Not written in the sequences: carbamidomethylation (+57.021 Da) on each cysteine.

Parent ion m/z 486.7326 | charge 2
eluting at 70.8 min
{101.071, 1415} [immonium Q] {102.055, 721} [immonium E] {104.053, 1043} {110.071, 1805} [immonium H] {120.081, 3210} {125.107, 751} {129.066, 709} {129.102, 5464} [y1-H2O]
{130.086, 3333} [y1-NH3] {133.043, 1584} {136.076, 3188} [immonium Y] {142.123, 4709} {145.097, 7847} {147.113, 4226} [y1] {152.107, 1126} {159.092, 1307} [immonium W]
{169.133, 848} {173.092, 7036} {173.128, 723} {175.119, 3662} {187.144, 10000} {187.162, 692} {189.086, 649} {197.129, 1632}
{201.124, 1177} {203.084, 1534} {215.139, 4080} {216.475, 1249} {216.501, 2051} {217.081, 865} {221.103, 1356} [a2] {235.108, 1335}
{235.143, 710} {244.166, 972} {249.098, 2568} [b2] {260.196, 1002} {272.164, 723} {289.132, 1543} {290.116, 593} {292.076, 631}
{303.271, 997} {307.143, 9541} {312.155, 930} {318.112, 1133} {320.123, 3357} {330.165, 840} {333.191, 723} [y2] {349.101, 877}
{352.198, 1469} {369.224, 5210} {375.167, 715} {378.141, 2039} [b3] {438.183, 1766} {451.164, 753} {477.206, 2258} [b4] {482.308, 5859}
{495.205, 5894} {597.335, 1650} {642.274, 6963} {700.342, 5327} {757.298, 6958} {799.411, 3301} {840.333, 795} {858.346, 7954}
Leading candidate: [-17.0265]-QHEVYWK, probability 90%
Modified residues: cyclisation to pyroglutamate on the N-terminus
Monoisotopic mass: 971.4501 Da
Backbone bonds with an ion: 5 of 6
Protein match: Semaphorin-4D (SEMA4D, Q92854)
Organism: Homo sapiens
Precursor neutral mass: 971.451 Da
Residues the ladder does not order: Q1-H2
Looks chimeric with: ITDFGMCK (2+), giving b2 215.139; y2 307.143; b3 330.165; y3 438.183; y4 495.205; y5 642.274; y6 757.298; y7 858.346

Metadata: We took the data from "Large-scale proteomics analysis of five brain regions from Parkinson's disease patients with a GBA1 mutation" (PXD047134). Sample species: Homo sapiens. The sample: material: brain tissue; clinical group: control. Digestion: trypsin. Fragmentation was carried out by HCD, with Q Exactive HF as the instrument.